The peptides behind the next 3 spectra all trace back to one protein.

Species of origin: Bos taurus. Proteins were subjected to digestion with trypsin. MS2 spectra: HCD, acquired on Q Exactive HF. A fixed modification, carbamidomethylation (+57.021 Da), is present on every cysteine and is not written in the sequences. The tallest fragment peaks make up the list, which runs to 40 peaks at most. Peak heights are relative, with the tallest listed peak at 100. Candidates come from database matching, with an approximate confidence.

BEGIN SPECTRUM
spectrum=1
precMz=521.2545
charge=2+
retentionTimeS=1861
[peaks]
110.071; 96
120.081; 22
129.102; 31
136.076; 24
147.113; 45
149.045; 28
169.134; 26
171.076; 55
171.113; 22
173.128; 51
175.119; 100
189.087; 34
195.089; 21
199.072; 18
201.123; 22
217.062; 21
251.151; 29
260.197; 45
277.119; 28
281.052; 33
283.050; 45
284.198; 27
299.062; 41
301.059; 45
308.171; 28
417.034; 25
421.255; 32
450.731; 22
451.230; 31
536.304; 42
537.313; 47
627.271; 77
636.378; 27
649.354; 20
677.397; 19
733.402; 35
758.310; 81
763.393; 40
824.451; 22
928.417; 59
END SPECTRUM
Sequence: LGLMSYSDR
Confidence: 0.99
Interpreted peaks: 136.08 imm Y, 171.11 b2, 175.12 y1, 284.20 b3, 627.27 y5, 758.31 y6, 928.42 y8

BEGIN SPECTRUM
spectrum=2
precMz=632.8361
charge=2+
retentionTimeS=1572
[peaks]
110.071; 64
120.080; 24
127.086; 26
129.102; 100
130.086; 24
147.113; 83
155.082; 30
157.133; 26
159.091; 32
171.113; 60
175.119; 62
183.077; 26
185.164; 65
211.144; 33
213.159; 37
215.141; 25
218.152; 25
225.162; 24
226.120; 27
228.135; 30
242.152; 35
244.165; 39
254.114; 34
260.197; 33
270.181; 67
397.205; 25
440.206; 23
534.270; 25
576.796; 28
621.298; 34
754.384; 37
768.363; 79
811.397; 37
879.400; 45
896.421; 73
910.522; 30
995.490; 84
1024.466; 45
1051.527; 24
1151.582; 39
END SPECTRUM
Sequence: IGVVQFSHYSK
Confidence: 0.99
Interpreted peaks: 110.07 imm H, 120.08 imm F, 129.10 y1-H2O, 130.09 y1-NH3, 147.11 y1, 171.11 b2, 228.14 internal-VQ, 270.18 b3, 397.21 y3, 440.21 y7-NH3(2+), 534.27 y4, 621.30 y5, 768.36 y6, 879.40 y7-NH3, 896.42 y7, 995.49 y8, 1151.58 y10

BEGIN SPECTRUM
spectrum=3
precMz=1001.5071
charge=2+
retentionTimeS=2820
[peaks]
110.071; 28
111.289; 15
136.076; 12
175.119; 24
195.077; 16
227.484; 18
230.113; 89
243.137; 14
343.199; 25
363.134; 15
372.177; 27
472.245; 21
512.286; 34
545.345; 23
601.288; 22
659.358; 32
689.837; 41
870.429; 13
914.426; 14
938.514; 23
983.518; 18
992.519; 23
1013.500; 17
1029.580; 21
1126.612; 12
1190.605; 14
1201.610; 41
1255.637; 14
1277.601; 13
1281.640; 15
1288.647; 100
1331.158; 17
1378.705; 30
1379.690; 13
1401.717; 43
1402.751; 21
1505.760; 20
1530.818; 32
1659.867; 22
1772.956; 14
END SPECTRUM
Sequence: TQLEEISGDGSLIFHVEK
Confidence: 0.99
Interpreted peaks: 110.07 imm H, 230.11 b2, 243.14 internal-LE, 343.20 b3, 372.18 internal-LEE, 472.25 b4, 512.29 y4, 601.29 b5, 659.36 y5, 992.52 precursor-H2O(2+), 1029.58 y9, 1126.61 y10-H2O, 1201.61 y11, 1288.65 y12, 1401.72 y13, 1530.82 y14

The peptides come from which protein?
Collagen alpha-5(VI) chain (COL6A5, A0A3Q1LXW3).